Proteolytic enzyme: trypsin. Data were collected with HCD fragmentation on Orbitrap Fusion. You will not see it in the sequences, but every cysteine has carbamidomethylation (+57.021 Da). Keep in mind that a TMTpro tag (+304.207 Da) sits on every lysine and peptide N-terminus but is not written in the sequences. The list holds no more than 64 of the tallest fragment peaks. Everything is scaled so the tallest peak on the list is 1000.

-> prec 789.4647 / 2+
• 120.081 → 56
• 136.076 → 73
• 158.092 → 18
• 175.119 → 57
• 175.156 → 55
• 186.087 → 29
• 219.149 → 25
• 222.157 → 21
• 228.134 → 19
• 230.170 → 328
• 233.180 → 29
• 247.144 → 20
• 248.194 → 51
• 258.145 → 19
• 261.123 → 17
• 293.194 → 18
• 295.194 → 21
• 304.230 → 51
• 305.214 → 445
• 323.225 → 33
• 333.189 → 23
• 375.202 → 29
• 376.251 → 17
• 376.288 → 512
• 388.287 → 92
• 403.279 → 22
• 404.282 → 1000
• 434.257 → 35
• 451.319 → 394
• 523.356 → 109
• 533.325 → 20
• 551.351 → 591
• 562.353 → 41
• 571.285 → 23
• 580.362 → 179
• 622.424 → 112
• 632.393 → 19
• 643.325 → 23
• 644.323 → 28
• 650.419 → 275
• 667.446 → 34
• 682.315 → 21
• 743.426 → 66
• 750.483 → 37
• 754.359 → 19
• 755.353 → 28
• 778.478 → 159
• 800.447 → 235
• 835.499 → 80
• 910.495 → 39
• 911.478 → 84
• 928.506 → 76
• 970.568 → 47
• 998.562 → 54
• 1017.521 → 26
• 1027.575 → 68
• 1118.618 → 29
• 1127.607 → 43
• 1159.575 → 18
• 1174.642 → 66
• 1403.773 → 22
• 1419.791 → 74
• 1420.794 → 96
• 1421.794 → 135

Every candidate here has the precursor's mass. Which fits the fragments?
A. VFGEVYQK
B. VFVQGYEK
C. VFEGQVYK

Answer: B
Looking at matched b and y ions, we get 7 for A, 14 for B and 6 for C.

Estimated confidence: 99%
Explained peaks:
- 404.28: b1
- 551.35: b2
- 376.29: a1
- 305.21: tag ion
- 451.32: y1
- 650.42: b3
- 800.45: y4
- 580.36: y2
- 778.48: b4
- 622.42: a3
- 523.36: a2
- 911.48: y5-NH3
- 835.50: b5
- 928.51: y5
- 136.08: Imm-Y
- 1027.58: y6
- 1174.64: y7
- 743.43: y3
- 120.08: Imm-F
- 998.56: b6
- 970.57: a6
- 1127.61: b7
- 562.35: y2-H2O
- 910.50: y5-H2O
- 750.48: a4
- 375.20: internal-FVQ
- 186.09: internal-QG
- 219.15: internal-FV-CO
- 247.14: internal-FV
- 228.13: internal-VQ
- 158.09: internal-QG-CO